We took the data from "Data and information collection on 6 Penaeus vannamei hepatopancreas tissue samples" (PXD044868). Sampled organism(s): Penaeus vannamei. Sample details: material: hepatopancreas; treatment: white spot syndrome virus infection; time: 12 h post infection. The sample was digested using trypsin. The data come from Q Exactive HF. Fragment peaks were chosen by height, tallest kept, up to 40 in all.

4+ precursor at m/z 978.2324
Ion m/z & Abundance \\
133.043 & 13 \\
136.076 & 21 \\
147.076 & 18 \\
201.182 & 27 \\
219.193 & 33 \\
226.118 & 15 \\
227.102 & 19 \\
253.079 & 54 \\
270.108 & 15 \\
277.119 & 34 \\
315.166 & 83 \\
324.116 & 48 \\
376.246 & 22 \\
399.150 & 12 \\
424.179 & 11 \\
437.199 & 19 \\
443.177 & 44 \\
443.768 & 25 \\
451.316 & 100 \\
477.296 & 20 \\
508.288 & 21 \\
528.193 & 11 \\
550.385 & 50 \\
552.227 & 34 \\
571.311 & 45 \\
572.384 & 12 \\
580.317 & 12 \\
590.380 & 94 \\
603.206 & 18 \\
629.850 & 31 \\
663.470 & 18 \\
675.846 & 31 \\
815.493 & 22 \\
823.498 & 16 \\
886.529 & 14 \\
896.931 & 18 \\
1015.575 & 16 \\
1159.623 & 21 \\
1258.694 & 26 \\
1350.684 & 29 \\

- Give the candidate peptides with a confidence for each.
  [iTRAQ8plex]-ATLPQAESGVFEFYLC[Carbamidomethyl]PETDPGDEEC[Carbamidomethyl]LVK[iTRAQ8plex]
Estimated probability: 99%

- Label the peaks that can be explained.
  133.043,C(cam) immonium
136.076,Y immonium
226.118,internal PQ
227.102,internal PE
270.108,internal DPG
277.119,internal FE
376.246,b1
399.150,internal PGDE
443.177,internal PETD
451.316,y1
477.296,b2
528.193,internal PGDEE
550.385,y2
590.380,b3
663.470,y3
675.846,y9^2
815.493,b5
823.498,y4
886.529,b6
896.931,y13^2
1015.575,b7
1159.623,b9
1258.694,b10
1350.684,y9

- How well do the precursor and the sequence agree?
  The theoretical value, m/z 978.2310, yields a relative error of +1.4 ppm.

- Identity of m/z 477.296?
  m/z: 477.296 | Ion: b2 | Description: the first 2 residues (AT), charge 1+

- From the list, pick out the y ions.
  y1, y2, y3, y4, y9 and y13.